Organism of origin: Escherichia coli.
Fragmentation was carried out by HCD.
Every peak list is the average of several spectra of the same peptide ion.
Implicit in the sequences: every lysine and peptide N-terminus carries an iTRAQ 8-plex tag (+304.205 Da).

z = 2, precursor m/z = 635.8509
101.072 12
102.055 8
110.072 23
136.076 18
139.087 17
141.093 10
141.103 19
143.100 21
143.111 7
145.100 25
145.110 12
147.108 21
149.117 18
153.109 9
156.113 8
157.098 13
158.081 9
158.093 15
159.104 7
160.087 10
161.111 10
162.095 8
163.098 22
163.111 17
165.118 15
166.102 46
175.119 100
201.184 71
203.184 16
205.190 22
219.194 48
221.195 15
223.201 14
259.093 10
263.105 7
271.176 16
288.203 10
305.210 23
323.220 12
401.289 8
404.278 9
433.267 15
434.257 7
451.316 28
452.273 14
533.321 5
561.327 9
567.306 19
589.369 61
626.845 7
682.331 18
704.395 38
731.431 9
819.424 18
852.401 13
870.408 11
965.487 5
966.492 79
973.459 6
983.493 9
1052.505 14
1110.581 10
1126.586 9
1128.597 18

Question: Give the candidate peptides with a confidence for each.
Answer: FDDSTLIR - secure, 99%

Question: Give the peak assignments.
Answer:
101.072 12 ?
102.055 8 ?
110.072 23 ?
136.076 18 ?
139.087 17 ?
141.093 10 ?
141.103 19 ?
143.100 21 ?
143.111 7 ?
145.100 25 ?
145.110 12 ?
147.108 21 ?
149.117 18 ?
153.109 9 ?
156.113 8 ?
157.098 13 ?
158.081 9 ?
158.093 15 y_1-NH3
159.104 7 ?
160.087 10 ?
161.111 10 ?
162.095 8 ?
163.098 22 ?
163.111 17 ?
165.118 15 ?
166.102 46 ?
175.119 100 y_1
201.184 71 ?
203.184 16 ?
205.190 22 ?
219.194 48 ?
221.195 15 ?
223.201 14 ?
259.093 10 ?
263.105 7 ?
271.176 16 y_2-NH3
288.203 10 y_2
305.210 23 tag ion
323.220 12 ?
401.289 8 y_3
404.278 9 ?
433.267 15 ?
434.257 7 ?
451.316 28 ?
452.273 14 b_1
533.321 5 ?
561.327 9 ?
567.306 19 b_2
589.369 61 y_5
626.845 7 precursor-H2O++
682.331 18 b_3
704.395 38 y_6
731.431 9 ?
819.424 18 y_7
852.401 13 b_5-H2O
870.408 11 b_5
965.487 5 b_6-H2O
966.492 79 ?
973.459 6 ?
983.493 9 b_6
1052.505 14 ?
1110.581 10 ?
1126.586 9 ?
1128.597 18 ?